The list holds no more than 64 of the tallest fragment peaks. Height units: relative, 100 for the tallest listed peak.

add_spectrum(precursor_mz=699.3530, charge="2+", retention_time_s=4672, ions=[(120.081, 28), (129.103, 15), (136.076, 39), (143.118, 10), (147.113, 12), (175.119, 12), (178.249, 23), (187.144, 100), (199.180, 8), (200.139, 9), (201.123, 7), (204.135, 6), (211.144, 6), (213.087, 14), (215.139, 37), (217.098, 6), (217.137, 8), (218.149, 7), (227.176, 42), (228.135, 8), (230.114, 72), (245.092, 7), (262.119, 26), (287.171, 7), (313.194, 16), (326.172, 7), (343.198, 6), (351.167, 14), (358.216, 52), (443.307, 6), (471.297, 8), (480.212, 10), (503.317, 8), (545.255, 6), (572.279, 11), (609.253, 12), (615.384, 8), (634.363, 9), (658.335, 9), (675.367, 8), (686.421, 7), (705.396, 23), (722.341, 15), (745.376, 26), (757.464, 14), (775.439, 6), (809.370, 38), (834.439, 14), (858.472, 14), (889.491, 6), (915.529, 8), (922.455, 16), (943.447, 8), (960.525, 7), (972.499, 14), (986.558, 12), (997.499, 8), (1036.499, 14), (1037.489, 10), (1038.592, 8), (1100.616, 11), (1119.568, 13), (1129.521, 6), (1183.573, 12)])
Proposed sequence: TLFNLSLEEM[+15.9949]GK (99%)
Mods: oxidation on M10 | Calculated monoisotopic mass: 1396.6908 Da | Bond coverage: 10 of 11 | Measured neutral mass: 1396.691 Da
Peak labels: 120.081 = imm. F | 129.103 = y1-H2O | 147.113 = y1 | 187.144 = a2 | 204.135 = y2 | 215.139 = b2 | 287.171 = y3-CH4SO | 351.167 = y3 | 480.212 = y4 | 545.255 = y5-CH4SO | 609.253 = y5 | 722.341 = y6 | 745.376 = y7-CH4SO | 809.370 = y7 | 922.455 = y8 | 972.499 = y9-CH4SO | 1036.499 = y9 | 1119.568 = y10-CH4SO | 1183.573 = y10
Further peaks fit a co-eluting peptide: KPLLYAATGANYEAMTALAK (3+, m/z 699.71): 218.149 = y2 | 503.317 = y5 | 615.384 = b5 | 634.363 = y6 | 686.421 = b6 | 705.396 = y7 | 757.464 = b7 | 834.439 = y8 | 915.529 = b9 | 997.499 = y9 | 1100.616 = b11

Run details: Species of origin: Moorella thermoacetica ATCC 39073. Experimental condition: strain: ATCC 39073. Protease for the digest: trypsin. Fragmentation was carried out by HCD, with Orbitrap Fusion Lumos as the instrument.